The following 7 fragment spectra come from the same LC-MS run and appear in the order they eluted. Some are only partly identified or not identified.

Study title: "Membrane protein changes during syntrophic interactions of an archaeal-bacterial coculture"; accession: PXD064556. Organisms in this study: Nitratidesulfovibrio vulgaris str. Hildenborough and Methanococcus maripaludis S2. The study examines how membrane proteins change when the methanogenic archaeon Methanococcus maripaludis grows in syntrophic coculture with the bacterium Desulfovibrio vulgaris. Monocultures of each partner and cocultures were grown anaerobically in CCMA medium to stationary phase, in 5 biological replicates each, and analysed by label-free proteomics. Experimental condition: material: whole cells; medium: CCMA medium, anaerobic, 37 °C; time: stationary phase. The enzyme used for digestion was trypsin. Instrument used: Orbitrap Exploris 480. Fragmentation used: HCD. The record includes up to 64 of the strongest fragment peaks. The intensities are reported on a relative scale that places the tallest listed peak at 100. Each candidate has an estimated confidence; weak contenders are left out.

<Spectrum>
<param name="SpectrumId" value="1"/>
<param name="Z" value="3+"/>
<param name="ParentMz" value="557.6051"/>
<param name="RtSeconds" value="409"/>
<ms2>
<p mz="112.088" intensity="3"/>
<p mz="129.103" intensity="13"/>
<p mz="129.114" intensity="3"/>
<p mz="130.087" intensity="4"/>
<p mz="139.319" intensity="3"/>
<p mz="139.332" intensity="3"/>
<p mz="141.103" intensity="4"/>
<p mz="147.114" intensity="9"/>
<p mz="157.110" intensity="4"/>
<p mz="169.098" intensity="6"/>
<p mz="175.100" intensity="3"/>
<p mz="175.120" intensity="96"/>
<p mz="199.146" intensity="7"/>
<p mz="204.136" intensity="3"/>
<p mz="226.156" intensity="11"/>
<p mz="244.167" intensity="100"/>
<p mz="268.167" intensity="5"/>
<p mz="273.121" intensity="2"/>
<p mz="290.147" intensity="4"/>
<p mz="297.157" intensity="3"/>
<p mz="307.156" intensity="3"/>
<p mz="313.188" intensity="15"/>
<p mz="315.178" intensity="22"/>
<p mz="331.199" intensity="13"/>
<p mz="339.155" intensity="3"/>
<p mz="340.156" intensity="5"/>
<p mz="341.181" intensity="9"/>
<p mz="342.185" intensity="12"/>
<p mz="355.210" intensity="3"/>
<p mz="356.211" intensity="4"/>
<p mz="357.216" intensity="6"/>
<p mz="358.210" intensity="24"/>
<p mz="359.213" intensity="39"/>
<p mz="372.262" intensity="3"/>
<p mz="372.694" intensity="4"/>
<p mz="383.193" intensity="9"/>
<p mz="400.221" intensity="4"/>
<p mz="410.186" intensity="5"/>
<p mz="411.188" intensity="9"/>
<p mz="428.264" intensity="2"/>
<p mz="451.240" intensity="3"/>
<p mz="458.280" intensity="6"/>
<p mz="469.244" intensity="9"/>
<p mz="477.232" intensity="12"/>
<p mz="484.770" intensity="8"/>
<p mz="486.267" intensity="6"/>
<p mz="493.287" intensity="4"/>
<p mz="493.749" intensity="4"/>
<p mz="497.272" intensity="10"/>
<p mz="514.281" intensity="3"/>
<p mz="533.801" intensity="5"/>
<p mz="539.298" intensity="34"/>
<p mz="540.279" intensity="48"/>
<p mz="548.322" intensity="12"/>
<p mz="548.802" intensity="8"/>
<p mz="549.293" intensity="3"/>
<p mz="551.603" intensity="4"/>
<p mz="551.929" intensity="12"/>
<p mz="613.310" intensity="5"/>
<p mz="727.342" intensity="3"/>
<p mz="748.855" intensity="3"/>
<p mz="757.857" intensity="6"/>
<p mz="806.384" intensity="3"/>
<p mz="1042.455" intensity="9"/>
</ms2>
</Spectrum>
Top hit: unidentified

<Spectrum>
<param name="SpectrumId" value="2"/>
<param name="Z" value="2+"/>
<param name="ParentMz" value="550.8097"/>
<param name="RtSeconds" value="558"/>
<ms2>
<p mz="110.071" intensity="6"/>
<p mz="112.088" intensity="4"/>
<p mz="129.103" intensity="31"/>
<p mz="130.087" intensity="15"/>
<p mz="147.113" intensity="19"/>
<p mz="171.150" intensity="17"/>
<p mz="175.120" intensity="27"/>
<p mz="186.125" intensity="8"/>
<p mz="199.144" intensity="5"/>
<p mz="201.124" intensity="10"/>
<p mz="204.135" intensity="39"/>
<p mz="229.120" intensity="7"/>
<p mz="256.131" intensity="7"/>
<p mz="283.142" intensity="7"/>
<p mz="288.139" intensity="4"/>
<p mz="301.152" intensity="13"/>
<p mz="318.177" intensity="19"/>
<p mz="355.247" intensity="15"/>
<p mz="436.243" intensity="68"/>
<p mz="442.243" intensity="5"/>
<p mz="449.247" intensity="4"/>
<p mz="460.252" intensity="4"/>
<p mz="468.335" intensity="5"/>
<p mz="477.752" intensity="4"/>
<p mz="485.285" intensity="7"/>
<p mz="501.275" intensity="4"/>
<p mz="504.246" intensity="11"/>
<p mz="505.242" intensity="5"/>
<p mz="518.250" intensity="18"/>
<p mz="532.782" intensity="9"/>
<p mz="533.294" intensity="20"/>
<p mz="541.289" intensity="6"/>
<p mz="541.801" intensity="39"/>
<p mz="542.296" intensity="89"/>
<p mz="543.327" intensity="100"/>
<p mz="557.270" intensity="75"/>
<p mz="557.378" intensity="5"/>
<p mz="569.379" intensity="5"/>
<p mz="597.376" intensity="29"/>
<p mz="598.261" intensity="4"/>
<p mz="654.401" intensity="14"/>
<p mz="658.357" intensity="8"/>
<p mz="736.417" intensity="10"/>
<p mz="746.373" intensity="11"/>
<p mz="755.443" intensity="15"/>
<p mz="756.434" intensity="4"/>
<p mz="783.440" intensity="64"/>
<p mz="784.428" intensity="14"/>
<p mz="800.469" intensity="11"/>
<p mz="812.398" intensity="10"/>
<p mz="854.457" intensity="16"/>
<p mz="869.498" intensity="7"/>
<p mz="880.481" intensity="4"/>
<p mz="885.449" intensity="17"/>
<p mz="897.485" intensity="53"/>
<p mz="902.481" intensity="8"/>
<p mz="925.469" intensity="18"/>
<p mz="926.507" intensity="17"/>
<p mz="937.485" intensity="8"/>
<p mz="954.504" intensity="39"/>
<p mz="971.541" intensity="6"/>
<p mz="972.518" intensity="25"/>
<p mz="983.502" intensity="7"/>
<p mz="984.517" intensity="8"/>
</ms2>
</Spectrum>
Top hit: VVRLEGENGK
Conf.: almost certain
Next best: -
Formula: C46H81N15O16
Calculated mass: 1099.5986 Da
Cleavages seen: 9 of 9
Annotated peaks: y1 = 147.113, y2 = 204.135, y3 = 318.177, y5 = 504.246, y7 = 746.373, y8 = 902.481, y9++ = 501.275, b2 = 199.144, b3 = 355.247, b4 = 468.335, b5 = 597.376, b6 = 654.401, b7 = 783.440, b8 = 897.485, b8++ = 449.247, b9 = 954.504, b9++ = 477.752, y1-H2O = 129.103, y1-NH3 = 130.087, y2-H2O = 186.125, y3-NH3 = 301.152, y8-NH3 = 885.449, y9-NH3 = 984.517, b9-NH3 = 937.485, a2 = 171.150, a5 = 569.379, a7 = 755.443, a9 = 926.507, parent-H2O++ = 541.801, parent-NH3++ = 542.296, imm(R-NH3) = 112.088

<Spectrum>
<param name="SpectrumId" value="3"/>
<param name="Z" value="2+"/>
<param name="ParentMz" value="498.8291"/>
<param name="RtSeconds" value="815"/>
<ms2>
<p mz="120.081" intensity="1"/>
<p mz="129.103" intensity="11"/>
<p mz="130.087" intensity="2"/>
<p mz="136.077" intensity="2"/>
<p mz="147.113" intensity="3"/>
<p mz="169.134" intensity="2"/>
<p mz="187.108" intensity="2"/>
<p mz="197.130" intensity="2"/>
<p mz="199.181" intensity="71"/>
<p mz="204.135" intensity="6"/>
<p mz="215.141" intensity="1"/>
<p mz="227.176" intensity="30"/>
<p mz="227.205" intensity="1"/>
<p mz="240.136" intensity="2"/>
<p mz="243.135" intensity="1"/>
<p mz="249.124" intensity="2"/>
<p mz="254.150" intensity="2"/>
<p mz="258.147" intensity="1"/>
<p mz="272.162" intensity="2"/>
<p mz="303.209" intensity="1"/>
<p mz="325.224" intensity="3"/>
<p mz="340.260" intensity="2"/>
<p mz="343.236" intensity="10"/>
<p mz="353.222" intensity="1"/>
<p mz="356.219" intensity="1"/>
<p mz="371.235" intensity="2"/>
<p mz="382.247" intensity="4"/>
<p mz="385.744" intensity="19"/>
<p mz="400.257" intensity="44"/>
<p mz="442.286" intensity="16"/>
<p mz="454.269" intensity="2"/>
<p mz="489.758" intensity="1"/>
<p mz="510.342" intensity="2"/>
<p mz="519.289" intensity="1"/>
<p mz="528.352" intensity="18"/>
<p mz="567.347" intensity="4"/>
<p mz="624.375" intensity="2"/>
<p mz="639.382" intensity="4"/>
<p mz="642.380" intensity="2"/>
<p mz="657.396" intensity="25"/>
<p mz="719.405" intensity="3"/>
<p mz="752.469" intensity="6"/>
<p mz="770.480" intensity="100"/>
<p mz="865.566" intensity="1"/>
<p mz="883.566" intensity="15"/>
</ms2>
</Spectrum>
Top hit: IILEKPVGK
Conf.: almost certain
Next best: -
Formula: C47H85N11O12
Calculated mass: 995.6379 Da
Cleavages seen: 7 of 8
Annotated peaks: y1 = 147.113, y2 = 204.135, y4 = 400.257, y5 = 528.352, y6 = 657.396, y7 = 770.480, y7++ = 385.744, y8 = 883.566, y8++ = 442.286, b2 = 227.176, b3 = 340.260, y1-H2O = 129.103, y1-NH3 = 130.087, y2-NH3 = 187.108, y4-H2O = 382.247, y6-H2O = 639.382, y7-H2O = 752.469, a2 = 199.181, internal-PV-CO = 169.134, internal-PV = 197.130, internal-LE-CO = 215.141, internal-EK-H2O = 240.136, internal-LE = 243.135, internal-PVG = 254.150, internal-EK = 258.147, internal-KPV = 325.224, internal-ILE = 356.219, internal-EKPV = 454.269

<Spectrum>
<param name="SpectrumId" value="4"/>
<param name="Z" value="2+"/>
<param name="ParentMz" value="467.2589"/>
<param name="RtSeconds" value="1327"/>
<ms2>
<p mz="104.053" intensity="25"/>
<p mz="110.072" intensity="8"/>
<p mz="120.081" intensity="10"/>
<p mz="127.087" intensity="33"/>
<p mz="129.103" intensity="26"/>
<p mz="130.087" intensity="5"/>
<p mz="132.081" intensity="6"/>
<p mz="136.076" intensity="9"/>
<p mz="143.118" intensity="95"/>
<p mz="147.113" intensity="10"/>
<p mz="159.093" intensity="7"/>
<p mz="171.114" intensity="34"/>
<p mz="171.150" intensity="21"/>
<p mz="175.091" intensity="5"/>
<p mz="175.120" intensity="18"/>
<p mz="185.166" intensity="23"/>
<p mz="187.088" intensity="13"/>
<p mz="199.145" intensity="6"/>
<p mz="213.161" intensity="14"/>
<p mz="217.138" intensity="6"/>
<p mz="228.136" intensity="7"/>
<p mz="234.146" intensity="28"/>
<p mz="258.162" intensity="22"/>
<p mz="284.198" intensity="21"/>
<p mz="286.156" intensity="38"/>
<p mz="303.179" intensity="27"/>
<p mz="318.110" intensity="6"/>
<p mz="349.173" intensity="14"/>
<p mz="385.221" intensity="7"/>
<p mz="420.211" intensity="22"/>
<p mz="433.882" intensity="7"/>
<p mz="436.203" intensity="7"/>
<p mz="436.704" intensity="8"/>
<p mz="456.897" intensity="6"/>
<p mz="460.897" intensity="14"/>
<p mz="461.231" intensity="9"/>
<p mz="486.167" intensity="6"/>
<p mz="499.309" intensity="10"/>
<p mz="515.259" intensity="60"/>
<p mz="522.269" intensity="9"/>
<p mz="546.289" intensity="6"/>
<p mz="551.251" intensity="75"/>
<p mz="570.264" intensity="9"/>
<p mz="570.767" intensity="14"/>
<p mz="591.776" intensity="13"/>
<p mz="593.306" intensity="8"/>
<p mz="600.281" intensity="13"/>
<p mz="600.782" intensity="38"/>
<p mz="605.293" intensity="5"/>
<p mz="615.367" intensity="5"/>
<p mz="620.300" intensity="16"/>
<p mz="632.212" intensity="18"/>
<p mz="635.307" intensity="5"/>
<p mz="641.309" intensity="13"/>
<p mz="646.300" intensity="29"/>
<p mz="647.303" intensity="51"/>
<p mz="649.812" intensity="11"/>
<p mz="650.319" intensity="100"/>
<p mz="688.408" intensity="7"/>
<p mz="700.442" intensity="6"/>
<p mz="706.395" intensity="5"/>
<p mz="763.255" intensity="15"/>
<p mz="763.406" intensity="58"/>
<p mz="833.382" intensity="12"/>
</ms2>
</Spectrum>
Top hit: GILVMADSK
Conf.: almost certain
Next best: -
Formula: C40H72N10O13S
Calculated mass: 932.5001 Da
Cleavages seen: 7 of 8
Annotated peaks: y1 = 147.113, y2 = 234.146, y3 = 349.173, y4 = 420.211, y5 = 551.251, y6 = 650.319, y7 = 763.406, b2 = 171.114, b3 = 284.198, y1-H2O = 129.103, y1-NH3 = 130.087, a2 = 143.118, imm(M) = 104.053

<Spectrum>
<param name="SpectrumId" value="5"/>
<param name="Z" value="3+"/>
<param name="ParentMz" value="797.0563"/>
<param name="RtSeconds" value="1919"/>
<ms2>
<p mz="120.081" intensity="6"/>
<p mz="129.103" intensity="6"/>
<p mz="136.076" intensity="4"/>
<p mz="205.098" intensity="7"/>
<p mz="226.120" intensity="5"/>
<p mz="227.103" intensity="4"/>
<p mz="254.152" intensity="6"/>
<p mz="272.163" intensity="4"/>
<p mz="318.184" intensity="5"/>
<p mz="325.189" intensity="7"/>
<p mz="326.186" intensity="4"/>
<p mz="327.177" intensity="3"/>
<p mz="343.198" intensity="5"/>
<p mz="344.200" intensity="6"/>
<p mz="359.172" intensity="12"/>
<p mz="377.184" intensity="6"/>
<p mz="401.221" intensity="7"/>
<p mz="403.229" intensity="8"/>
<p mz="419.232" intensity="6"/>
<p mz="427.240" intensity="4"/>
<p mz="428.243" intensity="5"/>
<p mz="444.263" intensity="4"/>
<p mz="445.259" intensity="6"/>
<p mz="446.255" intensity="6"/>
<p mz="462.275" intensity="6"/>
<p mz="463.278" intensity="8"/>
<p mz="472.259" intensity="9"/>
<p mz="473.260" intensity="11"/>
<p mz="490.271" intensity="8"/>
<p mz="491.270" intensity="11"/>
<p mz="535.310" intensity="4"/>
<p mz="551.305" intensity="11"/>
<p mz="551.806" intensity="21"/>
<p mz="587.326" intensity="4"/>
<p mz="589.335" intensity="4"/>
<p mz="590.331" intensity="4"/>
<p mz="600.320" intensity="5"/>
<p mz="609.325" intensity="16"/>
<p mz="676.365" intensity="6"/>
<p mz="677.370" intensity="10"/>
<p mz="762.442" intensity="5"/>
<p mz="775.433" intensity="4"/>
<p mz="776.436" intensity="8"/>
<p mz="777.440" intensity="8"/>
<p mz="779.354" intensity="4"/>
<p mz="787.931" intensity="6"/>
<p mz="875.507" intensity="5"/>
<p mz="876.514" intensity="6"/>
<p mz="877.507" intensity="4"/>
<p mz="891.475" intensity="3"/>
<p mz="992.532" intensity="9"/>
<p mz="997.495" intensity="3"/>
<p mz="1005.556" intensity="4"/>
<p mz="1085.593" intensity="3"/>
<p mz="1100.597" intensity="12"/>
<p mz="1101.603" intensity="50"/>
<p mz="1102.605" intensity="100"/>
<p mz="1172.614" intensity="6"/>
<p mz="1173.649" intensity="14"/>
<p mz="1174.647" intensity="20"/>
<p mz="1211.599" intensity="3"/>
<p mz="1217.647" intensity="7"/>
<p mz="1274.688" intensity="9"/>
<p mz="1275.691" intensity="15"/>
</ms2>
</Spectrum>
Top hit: MKFDAWYTEPQTENLSLSTK
Conf.: highly likely
Next best: -
Formula: C107H161N25O35S
Calculated mass: 2388.1308 Da
Cleavages seen: 6 of 19
Annotated peaks: y5 = 535.310, y7 = 762.442, y8 = 891.475, y9 = 992.532, y11 = 1217.647, y11++ = 609.325, b6 = 779.354, y1-H2O = 129.103, y11-H2O++ = 600.320, imm(F) = 120.081, imm(Y) = 136.076

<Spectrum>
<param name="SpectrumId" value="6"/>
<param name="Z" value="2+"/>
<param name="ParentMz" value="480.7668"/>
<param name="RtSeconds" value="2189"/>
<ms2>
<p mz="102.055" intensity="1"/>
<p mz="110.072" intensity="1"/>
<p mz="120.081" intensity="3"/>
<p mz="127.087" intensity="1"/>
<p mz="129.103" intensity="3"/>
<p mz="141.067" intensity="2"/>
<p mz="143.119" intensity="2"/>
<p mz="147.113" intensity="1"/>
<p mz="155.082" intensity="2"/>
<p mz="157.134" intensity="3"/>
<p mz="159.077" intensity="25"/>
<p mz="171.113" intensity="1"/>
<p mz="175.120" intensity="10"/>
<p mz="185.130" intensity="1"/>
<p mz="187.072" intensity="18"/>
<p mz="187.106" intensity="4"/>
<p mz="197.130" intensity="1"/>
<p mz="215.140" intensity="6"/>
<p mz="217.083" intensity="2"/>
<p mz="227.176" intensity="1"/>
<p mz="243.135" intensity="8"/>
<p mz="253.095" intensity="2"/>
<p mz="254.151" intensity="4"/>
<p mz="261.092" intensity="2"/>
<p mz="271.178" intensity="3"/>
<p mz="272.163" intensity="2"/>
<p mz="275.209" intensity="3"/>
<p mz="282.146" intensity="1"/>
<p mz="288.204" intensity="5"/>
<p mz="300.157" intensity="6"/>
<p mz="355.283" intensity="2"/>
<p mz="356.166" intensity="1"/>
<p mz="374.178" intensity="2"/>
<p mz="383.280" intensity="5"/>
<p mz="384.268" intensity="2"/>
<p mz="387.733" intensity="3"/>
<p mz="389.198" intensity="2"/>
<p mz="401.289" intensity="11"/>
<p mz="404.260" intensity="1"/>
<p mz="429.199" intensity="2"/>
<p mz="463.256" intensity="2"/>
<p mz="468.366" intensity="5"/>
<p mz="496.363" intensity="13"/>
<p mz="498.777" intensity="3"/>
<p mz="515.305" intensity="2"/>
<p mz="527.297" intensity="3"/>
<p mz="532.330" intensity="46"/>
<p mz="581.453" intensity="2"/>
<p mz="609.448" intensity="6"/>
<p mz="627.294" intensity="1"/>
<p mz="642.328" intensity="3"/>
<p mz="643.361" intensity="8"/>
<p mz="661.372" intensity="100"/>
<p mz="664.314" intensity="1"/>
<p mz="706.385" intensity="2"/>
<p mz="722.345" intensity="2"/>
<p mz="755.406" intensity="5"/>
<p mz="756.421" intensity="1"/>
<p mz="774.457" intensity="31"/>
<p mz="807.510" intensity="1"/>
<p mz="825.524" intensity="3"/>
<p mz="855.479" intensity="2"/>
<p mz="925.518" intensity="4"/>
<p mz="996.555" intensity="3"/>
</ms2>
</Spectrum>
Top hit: DAIEMLLR
Conf.: almost certain
Next best: -
Formula: C41H73N11O13S
Calculated mass: 959.5110 Da
Cleavages seen: 6 of 7
Annotated peaks: y1 = 175.120, y2 = 288.204, y3 = 401.289, y4 = 532.330, y5 = 661.372, y6 = 774.457, y6++ = 387.733, b2 = 187.072, b3 = 300.157, b4 = 429.199, y2-NH3 = 271.178, y4-NH3 = 515.305, y5-H2O = 643.361, b3-H2O = 282.146, a2 = 159.077, a3 = 272.163, internal-AI-CO = 157.134, internal-AI = 185.130, internal-IE-CO = 215.140, internal-LL = 227.176, internal-IE = 243.135, internal-EM = 261.092, internal-IEM-H2O = 356.166, internal-IEM = 374.178, imm(E) = 102.055
Further peaks fit a co-eluting peptide: RLLLLTDVAGILDHDKK, 4+, precursor 480.79. Ions: y1 = 147.113, y2 = 275.209, b3 = 383.280, b4 = 496.363, y4 = 527.297, b5 = 609.448, y5 = 642.328, y6 = 755.406, b7 = 825.524, y8 = 925.518, y9 = 996.555

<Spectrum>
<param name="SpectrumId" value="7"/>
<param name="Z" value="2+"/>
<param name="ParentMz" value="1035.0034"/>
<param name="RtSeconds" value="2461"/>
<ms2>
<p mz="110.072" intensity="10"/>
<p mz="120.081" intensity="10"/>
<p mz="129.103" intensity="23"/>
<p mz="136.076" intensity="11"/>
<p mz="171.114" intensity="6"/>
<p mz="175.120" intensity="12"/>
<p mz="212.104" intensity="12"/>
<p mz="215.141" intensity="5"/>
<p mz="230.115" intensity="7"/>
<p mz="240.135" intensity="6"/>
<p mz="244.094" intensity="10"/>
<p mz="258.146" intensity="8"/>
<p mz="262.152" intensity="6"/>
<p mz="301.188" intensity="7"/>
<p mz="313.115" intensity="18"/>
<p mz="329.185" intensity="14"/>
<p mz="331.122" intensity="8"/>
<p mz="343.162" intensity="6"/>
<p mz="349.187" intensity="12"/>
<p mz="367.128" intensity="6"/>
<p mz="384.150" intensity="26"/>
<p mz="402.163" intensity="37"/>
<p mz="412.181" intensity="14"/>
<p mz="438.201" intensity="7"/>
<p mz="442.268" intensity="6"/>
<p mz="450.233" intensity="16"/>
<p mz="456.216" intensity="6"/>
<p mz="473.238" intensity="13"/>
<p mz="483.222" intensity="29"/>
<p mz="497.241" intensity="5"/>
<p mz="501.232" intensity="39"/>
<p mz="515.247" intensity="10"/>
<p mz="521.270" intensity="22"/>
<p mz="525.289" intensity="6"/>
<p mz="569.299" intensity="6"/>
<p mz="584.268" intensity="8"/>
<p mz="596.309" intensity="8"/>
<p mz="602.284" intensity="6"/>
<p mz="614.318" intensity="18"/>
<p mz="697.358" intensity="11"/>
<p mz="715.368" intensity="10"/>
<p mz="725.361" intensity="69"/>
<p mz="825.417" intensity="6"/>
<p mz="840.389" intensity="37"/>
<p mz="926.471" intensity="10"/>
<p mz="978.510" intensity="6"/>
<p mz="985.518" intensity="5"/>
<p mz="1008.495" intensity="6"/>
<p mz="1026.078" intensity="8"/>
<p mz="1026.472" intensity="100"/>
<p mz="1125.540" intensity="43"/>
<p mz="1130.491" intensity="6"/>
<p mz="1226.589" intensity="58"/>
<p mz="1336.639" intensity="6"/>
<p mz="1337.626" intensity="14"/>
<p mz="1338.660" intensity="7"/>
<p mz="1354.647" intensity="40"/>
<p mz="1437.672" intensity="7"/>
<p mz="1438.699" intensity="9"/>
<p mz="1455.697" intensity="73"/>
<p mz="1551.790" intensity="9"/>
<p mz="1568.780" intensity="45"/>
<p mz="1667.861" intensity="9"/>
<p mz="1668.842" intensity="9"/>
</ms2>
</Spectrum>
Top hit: GDASAVLTQTVWDGFATSSR
Conf.: almost certain
Next best: -
Formula: C89H137N25O32
Calculated mass: 2067.9861 Da
Cleavages seen: 15 of 19
Annotated peaks: y1 = 175.120, y2 = 262.152, y3 = 349.187, y4 = 450.233, y5 = 521.270, y7 = 725.361, y8 = 840.389, y9 = 1026.472, y10 = 1125.540, y11 = 1226.589, y12 = 1354.647, y13 = 1455.697, y14 = 1568.780, y15 = 1667.861, b3 = 244.094, b5 = 402.163, b6 = 501.232, b7 = 614.318, b8 = 715.368, y12-H2O = 1336.639, y12-NH3 = 1337.626, y13-H2O = 1437.672, b4-H2O = 313.115, b5-H2O = 384.150, b6-H2O = 483.222, b7-H2O = 596.309, b8-H2O = 697.358, b9-H2O = 825.417, b10-H2O = 926.471, a6 = 473.238, internal-AV = 171.114, internal-TQ-H2O = 212.104, internal-LT = 215.141, internal-TQ = 230.115, internal-SAV-H2O = 240.135, internal-SAV = 258.146, internal-QTV = 329.185, internal-VLTQ = 442.268, imm(F) = 120.081